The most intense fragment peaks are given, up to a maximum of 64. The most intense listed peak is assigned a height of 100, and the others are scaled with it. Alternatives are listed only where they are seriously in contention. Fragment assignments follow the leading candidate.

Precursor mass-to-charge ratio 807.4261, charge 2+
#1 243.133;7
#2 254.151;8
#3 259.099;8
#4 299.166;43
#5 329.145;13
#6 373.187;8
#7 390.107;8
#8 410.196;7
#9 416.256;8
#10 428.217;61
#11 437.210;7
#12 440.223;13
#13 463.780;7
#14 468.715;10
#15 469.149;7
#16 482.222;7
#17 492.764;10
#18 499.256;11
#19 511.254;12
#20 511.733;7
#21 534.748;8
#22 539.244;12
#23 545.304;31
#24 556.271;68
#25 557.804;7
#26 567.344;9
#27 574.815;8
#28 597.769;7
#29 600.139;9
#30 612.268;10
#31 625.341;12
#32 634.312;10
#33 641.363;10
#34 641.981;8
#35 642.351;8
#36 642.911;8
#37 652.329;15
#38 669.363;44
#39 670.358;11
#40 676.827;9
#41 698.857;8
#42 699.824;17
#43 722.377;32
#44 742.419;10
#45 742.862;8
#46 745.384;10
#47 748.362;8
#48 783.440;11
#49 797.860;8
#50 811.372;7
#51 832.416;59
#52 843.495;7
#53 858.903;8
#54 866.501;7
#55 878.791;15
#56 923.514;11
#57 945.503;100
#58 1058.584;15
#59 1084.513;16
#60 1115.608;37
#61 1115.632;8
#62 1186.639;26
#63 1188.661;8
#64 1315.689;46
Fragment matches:
243.133 → EL internal
299.166 → b2
329.145 → QEA internal
410.196 → b3-H2O
416.256 → y3
428.217 → b3
482.222 → b4-NH3
499.256 → b4
539.244 → b5-NH3
545.304 → y4
556.271 → b5
641.363 → a6
652.329 → b6-NH3
669.363 → b6
722.377 → y13++
745.384 → y6
832.416 → y7
945.503 → y8
1058.584 → y9
1115.608 → y10
1186.639 → y11
1315.689 → y12
Peptide: (cam)-LQEAGILSAEELQR
Conf.: very likely
Mods: carbamidomethylation on the N-terminus
Elemental formula: C68H116N20O25
Calculated mass: 1612.8420 Da
Mass error: -2.7 ppm
Source protein: Plectin (PLEC, Q15149)
Position in protein: 2795-2808
Measured neutral mass: 1612.838 Da

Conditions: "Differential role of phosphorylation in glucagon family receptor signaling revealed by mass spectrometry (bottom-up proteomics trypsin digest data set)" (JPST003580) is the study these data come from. Taxon: Homo sapiens. Sample details: strain: FreeStyle 293-F; material: cells; treatment: biotinylated GCGR antagonist; dose: 1 µM; time: 10 min. Peptides were produced with trypsin as the protease.